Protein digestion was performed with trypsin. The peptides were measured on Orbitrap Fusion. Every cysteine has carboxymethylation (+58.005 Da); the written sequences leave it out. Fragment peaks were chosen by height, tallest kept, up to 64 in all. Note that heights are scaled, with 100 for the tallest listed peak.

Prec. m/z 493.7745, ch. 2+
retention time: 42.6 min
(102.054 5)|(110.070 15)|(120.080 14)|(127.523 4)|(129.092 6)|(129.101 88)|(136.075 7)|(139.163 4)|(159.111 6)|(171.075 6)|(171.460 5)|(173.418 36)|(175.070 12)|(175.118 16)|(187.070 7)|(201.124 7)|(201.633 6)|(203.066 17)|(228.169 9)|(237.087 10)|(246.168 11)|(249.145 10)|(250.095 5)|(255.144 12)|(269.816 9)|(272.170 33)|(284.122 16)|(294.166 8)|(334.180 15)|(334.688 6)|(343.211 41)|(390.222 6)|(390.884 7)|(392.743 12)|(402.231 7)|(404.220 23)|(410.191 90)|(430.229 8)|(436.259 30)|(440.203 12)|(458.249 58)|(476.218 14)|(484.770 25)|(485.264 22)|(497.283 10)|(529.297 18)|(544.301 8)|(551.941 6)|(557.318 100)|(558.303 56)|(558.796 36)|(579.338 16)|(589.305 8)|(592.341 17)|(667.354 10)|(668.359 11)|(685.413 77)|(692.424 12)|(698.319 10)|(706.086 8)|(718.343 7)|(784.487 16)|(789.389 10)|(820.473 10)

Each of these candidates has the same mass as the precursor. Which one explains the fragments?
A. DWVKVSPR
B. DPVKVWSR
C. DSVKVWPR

The answer is DSVKVWPR, option C. Matched fragment ions of the b and y series: 3 for A, 2 for B and 12 for C.

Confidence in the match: 0.99
Peak labels:
* 175.12 = y1
* 272.17 = y2
* 458.25 = y3
* 557.32 = y4
* 685.41 = y5
* 343.21 = y5^2+
* 784.49 = y6
* 392.74 = y6^2+
* 436.26 = y7^2+
* 203.07 = b2
* 430.23 = b4
* 529.30 = b5
* 255.14 = y2-NH3
* 284.12 = b3-H2O
* 175.07 = a2
* 402.23 = a4
* 484.77 = prec-H2O^2+
* 485.26 = prec-NH3^2+
* 228.17 = internal VK